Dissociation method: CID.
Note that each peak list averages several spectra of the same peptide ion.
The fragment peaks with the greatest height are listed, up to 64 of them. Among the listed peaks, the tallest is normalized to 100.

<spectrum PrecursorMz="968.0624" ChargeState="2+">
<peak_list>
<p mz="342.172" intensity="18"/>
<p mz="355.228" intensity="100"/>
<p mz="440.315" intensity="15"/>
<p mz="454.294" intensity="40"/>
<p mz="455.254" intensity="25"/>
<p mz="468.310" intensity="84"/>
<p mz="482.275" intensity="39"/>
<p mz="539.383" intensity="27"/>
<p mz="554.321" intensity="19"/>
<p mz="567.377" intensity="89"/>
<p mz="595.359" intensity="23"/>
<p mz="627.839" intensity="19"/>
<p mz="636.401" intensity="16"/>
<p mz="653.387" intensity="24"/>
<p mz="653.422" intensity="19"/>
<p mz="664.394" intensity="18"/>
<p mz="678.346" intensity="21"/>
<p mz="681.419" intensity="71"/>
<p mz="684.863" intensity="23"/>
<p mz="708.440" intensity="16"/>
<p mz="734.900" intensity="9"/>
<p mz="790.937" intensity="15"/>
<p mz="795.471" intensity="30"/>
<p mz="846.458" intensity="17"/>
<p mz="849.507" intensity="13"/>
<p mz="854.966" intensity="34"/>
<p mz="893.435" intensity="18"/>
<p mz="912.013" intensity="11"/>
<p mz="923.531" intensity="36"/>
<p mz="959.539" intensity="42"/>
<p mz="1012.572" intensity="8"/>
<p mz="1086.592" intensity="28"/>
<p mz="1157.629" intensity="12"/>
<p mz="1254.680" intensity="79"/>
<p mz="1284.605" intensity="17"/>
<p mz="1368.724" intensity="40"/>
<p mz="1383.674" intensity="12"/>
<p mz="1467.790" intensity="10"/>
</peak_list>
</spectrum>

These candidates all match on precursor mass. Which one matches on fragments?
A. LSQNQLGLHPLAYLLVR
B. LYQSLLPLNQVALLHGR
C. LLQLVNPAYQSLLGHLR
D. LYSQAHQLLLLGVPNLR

C fits best. How many b and y ions match? 0 for A, 2 for B, 20 for C and 0 for D.

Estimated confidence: 0.99
What each peak is: 355.23: b3, 567.38: b5, 468.31: b4, 1254.68: y11, 681.42: b6, 959.54: prec-NH3(2+), 1368.72: y12, 454.29: internal-LQLV, 482.28: y4, 923.53: y8, 854.97: y15(2+), 795.47: y7, 1086.59: y9, 539.38: a5, 455.25: internal-QLVN, 595.36: y5, 684.86: y12(2+), 627.84: y11(2+), 653.42: a6, 664.39: b6-NH3, 846.46: y15-NH3(2+), 708.44: y6, 440.32: a4, 790.94: y14(2+), 849.51: b8, 1157.63: y10, 1467.79: y13, 1012.57: b9